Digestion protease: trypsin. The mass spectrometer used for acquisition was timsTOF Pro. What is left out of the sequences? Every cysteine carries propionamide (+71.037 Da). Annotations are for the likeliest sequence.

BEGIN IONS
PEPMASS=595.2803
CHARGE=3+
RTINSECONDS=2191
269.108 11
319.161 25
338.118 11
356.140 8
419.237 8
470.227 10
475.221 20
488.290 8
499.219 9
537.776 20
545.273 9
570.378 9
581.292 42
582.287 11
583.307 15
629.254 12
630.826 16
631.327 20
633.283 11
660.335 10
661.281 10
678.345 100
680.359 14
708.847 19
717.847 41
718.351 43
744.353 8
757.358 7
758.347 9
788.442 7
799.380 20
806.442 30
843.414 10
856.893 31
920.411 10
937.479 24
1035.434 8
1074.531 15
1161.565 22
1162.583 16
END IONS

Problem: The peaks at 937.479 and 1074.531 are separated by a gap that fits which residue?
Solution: The interval measures 137.052 and matches histidine (H), residue mass 137.059.

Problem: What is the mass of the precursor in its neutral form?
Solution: 1782.819 Da, from (m/z − 1.00728) × 3.

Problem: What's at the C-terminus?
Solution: Lysine, K.

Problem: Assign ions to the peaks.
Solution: y3+ (319.161), y5+ (581.292), y6+ (678.345), y7+ (806.442), y8+ (937.479), y9+ (1074.531), y9++ (537.776), y10+ (1161.565), y11++ (630.826), y12++ (717.847), y13++ (799.380), y14++ (856.893), y6-H2O+ (660.335), y12-H2O++ (708.847), internal HM (269.108), internal YC (338.118), internal SHM (356.140), internal PYVD (475.221), internal KPYV (488.290), y11++ 13C (631.327), y12++ 13C (718.351)

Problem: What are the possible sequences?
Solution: ADYCVSHMKPYVDGK (prob. 99%)

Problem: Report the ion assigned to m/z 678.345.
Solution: Identity of m/z 678.345: y6+ - the last 6 residues (PYVDGK), charge 1+.

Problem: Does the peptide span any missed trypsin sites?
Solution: None.